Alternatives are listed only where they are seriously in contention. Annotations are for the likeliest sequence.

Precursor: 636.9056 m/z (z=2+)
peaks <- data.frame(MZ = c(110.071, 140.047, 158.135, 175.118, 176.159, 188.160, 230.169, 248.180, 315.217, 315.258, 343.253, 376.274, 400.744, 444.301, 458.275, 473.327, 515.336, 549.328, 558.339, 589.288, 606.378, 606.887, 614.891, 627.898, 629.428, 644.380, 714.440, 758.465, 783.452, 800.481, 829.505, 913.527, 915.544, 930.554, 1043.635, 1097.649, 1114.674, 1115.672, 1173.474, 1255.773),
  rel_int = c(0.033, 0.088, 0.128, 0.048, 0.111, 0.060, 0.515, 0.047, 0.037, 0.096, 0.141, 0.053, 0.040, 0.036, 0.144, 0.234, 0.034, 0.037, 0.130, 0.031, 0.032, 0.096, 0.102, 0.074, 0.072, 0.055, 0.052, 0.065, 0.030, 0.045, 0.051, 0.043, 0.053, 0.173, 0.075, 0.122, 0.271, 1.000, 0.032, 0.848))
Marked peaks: 230.169 is intact tag | 473.327 is y2+ | 930.554 is y6+ | 343.253 is b1+ | 315.258 is a1+ | 627.898 is precursor-H2O++ | 629.428 is y3+ | 758.465 is y4+ | 644.380 is b4+ | 376.274 is y1+ | 829.505 is y5+ | 800.481 is b5+ | 913.527 is y6-NH3+ | 400.744 is b5++ | 444.301 is b2+ | 515.336 is b3+ | 783.452 is b5-NH3+
Candidate sequences:
1. [+229.1629]-LTAERPK[+229.1629] 99%
Calculated mass: 1271.7967 Da
Precursor mass error: -0.1 ppm
Bonds covered: 6 of 6
From protein: Ras-related protein Rab-3 (NEMVEDRAFT_v1g191466, A7SMW8)
Protein positions: 207-213
Residues whose order the peaks leave open: none

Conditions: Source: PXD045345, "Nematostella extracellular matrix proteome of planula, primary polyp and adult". The sample was sourced from Nematostella vectensis. The sample: material: decellularized mesoglea (extracellular matrix). enzyme=trypsin. Which instrument? Q Exactive.